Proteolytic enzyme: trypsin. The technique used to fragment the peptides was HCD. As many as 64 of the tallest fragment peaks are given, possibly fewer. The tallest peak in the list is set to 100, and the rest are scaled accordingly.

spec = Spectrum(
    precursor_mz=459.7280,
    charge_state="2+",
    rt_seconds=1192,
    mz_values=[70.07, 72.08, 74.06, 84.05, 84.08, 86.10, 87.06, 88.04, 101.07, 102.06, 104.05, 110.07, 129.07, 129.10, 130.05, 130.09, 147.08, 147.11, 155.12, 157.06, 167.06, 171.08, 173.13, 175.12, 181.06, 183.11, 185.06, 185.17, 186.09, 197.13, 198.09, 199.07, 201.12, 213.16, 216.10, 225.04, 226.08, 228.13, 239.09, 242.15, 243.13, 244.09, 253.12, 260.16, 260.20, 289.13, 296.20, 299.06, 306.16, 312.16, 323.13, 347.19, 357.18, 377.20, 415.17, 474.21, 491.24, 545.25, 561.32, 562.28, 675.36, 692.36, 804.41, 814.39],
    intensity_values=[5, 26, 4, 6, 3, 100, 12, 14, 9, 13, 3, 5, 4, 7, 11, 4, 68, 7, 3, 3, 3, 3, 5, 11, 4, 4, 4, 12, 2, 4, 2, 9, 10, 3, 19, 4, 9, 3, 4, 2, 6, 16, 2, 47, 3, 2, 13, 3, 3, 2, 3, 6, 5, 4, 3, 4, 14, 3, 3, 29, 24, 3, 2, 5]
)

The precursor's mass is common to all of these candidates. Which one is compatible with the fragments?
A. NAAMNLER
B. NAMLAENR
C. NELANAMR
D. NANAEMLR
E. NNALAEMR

Which one? C, NELANAMR.

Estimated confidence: 99%
Assigned peaks:
ion	m/z
imm. L/I	86.10
y5	562.28
y6	675.36
a2	216.10
b2	244.09
y4	491.24
imm. E	102.06
a1	87.06
y1	175.12
b2-H2O	226.08
imm. E-H2O	84.05
internal EL	243.13
b3	357.18
y3	377.20
y4-NH3	474.21
y2	306.16
imm. M	104.05
y5-NH3	545.25
y2-NH3	289.13
y7	804.41
internal AN	186.09